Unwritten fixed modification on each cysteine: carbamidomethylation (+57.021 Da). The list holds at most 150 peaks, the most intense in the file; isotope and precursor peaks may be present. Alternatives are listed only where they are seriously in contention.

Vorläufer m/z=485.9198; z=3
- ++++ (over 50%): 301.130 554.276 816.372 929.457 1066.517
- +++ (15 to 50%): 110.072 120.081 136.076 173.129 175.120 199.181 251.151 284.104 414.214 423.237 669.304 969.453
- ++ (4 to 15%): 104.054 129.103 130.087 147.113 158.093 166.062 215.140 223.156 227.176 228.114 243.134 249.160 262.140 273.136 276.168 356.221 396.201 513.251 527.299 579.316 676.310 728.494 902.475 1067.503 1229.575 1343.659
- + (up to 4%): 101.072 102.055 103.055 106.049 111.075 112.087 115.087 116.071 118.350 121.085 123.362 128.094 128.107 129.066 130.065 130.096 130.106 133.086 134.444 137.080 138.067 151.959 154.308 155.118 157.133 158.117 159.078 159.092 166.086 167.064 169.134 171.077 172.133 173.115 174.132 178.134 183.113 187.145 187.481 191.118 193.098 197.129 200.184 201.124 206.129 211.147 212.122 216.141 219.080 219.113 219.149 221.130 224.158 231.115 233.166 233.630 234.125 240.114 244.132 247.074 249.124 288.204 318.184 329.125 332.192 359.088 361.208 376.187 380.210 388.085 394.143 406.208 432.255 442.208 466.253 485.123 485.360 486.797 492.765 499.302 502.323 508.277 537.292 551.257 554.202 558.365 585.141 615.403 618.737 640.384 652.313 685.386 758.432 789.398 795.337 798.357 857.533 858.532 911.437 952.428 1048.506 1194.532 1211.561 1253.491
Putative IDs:
  IIYHLFDMFTR	99%
Error: -0.3 ppm
Matched intensity: 72%
Backbone bonds with an ion: 9 of 10
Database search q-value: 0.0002
Organism: Trypanosoma brucei
Order not fixed by the main ion series: none
Annotated peaks: {"104.054": "immonium M", "110.072": "immonium H", "111.075": "immonium H isotope", "112.087": "immonium R-NH3", "120.081": "immonium F", "121.085": "immonium F isotope", "136.076": "immonium Y", "137.080": "immonium Y isotope", "158.093": "y1-NH3", "175.120": "y1", "199.181": "a2", "200.184": "a2 isotope", "212.122": "y3++", "219.080": "int DM-CO", "221.130": "int FT-CO", "223.156": "int HL-CO", "224.158": "int HL-CO isotope", "227.176": "b2", "231.115": "int FT-H2O", "247.074": "int DM", "249.124": "int FT", "251.151": "int HL", "273.136": "int YH-CO", "276.168": "y2", "301.130": "int YH", "376.187": "int LFD", "394.143": "int FDM", "406.208": "y3-NH3", "414.214": "int IYH", "423.237": "y3", "499.302": "a4", "527.299": "b4", "554.276": "y4", "640.384": "b5", "669.304": "y5", "798.357": "y6-H2O", "816.372": "y6", "902.475": "b7", "929.457": "y7", "1048.506": "y8-H2O", "1066.517": "y8", "1211.561": "y9-H2O", "1229.575": "y9"}

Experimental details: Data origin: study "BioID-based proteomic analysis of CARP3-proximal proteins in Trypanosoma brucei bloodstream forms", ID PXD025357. Organism: Trypanosoma brucei. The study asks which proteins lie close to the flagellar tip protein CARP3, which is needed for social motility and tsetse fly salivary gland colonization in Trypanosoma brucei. Proteins were digested with trypsin. Data acquired on Q Exactive. Fragment peaks have been charge-reduced to 1+ wherever their charge could be determined.